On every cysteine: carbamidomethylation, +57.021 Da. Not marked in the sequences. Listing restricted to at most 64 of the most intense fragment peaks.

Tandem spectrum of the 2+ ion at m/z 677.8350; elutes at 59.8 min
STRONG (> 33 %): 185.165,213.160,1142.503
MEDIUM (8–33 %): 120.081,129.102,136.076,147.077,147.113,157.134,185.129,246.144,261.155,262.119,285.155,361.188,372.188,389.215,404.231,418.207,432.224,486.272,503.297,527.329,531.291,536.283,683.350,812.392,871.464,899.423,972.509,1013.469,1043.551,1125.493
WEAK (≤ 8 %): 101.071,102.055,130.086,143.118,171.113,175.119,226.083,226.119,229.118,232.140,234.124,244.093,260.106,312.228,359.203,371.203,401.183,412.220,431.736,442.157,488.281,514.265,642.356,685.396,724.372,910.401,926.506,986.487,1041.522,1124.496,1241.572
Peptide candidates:
#1 LVENSEFFQNK: 99%
Formula: C61H91N15O20 | Theoretical neutral mass: 1353.6565 Da | Backbone bonds with an ion: 10 of 10 | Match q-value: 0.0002
Fragment matches: {"y1": 147.113, "y2": 261.155, "y3": 389.215, "y4": 536.283, "y5": 683.350, "y6": 812.392, "y7": 899.423, "y8": 1013.469, "y9": 1142.503, "y10": 1241.572, "b2": 213.160, "y1-18": 129.102, "y1-17": 130.086, "y3-18": 371.203, "y3-17": 372.188, "y9-18": 1124.496, "y9-17": 1125.493, "a2": 185.165, "EN-18 internal": 226.083, "VE internal": 229.118, "EN internal": 244.093, "imm. Q": 101.071, "imm. E": 102.055, "imm. F": 120.081}

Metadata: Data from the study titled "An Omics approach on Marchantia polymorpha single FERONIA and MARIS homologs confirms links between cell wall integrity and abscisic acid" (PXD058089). The specimen is from Marchantia polymorpha. Experimental condition: run type: fraction series; material: thallus with rhizoids; pooled conditions: Tak-1, Tak-2, Mpfer-1, Mpmri-1; extract: strong cation exchange fractionation; fraction: SCX fraction 6. Protease for the digest: trypsin. MS2 spectra: HCD, acquired on Q Exactive Plus.